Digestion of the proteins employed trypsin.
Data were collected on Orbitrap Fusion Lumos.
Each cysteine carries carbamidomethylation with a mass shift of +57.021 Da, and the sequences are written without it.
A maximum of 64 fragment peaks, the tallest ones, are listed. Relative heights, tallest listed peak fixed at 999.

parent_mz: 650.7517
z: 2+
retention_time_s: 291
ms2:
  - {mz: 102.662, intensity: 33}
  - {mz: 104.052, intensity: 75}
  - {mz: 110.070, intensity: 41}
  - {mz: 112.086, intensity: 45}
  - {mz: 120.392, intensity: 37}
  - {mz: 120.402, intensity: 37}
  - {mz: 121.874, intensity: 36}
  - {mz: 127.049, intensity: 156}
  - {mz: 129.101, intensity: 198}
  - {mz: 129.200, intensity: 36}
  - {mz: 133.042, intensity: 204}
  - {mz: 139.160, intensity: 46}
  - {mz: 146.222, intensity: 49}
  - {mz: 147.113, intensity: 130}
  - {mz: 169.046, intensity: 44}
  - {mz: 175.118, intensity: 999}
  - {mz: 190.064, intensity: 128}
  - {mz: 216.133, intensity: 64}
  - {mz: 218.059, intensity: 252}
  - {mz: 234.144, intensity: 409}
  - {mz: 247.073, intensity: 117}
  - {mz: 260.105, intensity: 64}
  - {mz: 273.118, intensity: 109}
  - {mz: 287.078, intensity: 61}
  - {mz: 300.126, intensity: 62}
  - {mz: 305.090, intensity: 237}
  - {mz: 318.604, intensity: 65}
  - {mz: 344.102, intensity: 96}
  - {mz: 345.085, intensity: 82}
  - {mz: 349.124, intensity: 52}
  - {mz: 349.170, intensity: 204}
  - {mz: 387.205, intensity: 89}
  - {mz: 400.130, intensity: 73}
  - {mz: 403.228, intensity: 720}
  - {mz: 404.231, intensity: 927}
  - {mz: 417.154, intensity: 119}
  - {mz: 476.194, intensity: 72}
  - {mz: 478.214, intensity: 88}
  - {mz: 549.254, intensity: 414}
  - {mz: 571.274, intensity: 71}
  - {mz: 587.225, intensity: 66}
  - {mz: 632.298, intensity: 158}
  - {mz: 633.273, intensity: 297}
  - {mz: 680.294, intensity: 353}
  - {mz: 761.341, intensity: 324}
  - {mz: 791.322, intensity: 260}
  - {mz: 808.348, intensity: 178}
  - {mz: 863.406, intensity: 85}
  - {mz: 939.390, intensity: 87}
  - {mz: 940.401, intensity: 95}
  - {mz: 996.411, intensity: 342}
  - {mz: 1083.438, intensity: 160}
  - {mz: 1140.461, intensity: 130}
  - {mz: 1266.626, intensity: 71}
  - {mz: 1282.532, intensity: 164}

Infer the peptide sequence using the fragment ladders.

The precursor ion (m/z 650.7517, charge 2+) has a neutral mass of 1299.489 Da.

y ions read from the C-terminal end; the starting point is water plus a proton (19.018):
y1 147.113: +128.095 = K
y2 234.144: +87.031 = S
y3 349.170: +115.026 = D
y4 478.214: +129.044 = E
y5 549.254: +71.040 = A
y6 680.294: +131.040 = M
y7 808.348: +128.054 = Q
y8 939.390: +131.042 = M
y9 996.411: +57.021 = G
y10 1083.438: +87.027 = S
y11 1140.461: +57.023 = G
The whole peptide (MH+) lies 160.04 above the last y ion, matching C(+57.02)

b-ion ladder, read starting at the N-terminus, from a single proton (1.007):
b2 218.059: +217.052 = tentatively C(+57.02) + G, order unknown
b3 305.090: +87.031 = S

The matching sequence is CGSGMQMAEDSK, which has a calculated mass of 1299.489 Da.

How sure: 99%
Peak identities:
m/z 104.052: M immonium
m/z 129.101: y1-H2O
m/z 133.042: a1
m/z 147.113: y1
m/z 190.064: a2
m/z 216.133: y2-H2O
m/z 218.059: b2
m/z 234.144: y2
m/z 260.105: internal MQ
m/z 287.078: b3-H2O
m/z 305.090: b3
m/z 344.102: b4-H2O
m/z 349.170: y3
m/z 478.214: y4
m/z 549.254: y5
m/z 680.294: y6
m/z 791.322: y7-NH3
m/z 808.348: y7
m/z 939.390: y8
m/z 940.401: y8 isotope
m/z 996.411: y9
m/z 1083.438: y10
m/z 1140.461: y11